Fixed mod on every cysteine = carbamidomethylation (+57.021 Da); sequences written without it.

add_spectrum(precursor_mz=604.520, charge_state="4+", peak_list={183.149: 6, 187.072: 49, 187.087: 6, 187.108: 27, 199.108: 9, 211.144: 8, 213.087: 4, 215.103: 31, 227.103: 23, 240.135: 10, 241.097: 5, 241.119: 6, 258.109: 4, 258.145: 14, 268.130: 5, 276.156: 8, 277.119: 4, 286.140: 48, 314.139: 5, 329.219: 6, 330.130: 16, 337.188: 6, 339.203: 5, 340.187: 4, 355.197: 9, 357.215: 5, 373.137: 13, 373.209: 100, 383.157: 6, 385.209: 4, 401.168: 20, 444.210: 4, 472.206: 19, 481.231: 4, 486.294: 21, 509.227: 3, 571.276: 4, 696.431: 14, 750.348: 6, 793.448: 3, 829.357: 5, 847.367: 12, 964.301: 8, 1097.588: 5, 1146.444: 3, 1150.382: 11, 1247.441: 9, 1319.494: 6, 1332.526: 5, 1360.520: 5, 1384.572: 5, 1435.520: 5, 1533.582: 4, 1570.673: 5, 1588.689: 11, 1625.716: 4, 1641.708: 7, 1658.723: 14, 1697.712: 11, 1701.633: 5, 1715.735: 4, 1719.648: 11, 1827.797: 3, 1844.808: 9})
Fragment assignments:
m/z 276.156: y2 +EK
m/z 373.209: y3 +P
m/z 187.108: y3^2
m/z 486.294: y4 +L
m/z 696.431: y6 +PL
m/z 1658.723: y15
m/z 1844.808: y16 +W
m/z 187.072: b2 +AD
m/z 286.140: b3 +V
m/z 401.168: b4 +D
m/z 472.206: b5 +A
m/z 571.276: b6 +V
m/z 1719.648: b16
m/z 355.197: y3-H2O
m/z 793.448: y7-NH3
m/z 268.130: b3-H2O
m/z 383.157: b4-H2O
m/z 1701.633: b16-H2O
m/z 258.145: a3
m/z 444.210: a5
m/z 183.149: int(PL-CO)
m/z 199.108: int(PE-CO)
m/z 211.144: int(PL)
m/z 215.103: int(DV)
m/z 227.103: int(PE)
m/z 330.130: int(DVD)
m/z 340.187: int(LPE)
m/z 385.209: int(VDAV)
Putative IDs: {"ADVDAVWAGWGHASENPLLPEK + an iron(III) ion in place of three protons (+52.911 Da) (site open)": "40%"}

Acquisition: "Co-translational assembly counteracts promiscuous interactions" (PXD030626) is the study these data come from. Organism of origin: Saccharomyces cerevisiae. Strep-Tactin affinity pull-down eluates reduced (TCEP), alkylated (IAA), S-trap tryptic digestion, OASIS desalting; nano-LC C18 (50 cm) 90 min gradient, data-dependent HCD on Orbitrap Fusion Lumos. Conditions of this sample: material: affinity pull-down eluate. Cleaved with trypsin. Mass spectrometer: Orbitrap Fusion Lumos. Processing: isotope clusters collapsed and converted to charge 1; other peaks left as measured.